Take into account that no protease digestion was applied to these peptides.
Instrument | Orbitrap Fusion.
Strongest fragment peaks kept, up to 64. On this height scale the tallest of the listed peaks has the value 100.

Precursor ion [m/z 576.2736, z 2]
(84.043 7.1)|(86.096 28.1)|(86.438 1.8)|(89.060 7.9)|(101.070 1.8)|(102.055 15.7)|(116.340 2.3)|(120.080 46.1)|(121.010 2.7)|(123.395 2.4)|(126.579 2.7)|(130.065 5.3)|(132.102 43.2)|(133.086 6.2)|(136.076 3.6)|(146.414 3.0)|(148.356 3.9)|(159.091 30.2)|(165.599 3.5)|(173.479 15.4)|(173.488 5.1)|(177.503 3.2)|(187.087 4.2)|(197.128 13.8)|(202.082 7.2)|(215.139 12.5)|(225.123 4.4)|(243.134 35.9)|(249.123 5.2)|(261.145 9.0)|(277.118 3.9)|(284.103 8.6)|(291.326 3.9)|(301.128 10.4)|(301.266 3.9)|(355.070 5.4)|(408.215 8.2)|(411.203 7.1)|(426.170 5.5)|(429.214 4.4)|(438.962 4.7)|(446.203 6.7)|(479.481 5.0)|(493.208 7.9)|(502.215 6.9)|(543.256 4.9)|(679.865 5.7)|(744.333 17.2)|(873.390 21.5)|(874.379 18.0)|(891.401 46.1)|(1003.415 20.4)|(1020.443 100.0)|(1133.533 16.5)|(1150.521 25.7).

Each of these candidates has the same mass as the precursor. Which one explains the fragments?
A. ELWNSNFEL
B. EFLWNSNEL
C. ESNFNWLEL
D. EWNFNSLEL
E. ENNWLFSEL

A, which is ELWNSNFEL. How many b and y ions does each candidate match? 9 for A, 5 for B, 4 for C, 4 for D and 4 for E.

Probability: 99%
Identified fragments: 132.102 y1; 261.145 y2; 408.215 y3; 243.134 b2; 429.214 b3; 543.256 b4; 744.333 b6; 891.401 b7; 1020.443 b8; 225.123 b2-18; 411.203 b3-18; 873.390 b7-18; 874.379 b7-17; 1003.415 b8-17; 102.055 a1; 215.139 a2; 202.082 NS internal; 249.123 FE-28 internal; 277.118 FE internal; 301.128 WN internal; 84.043 imm. E-18; 86.096 imm. L/I; 120.080 imm. F; 159.091 imm. W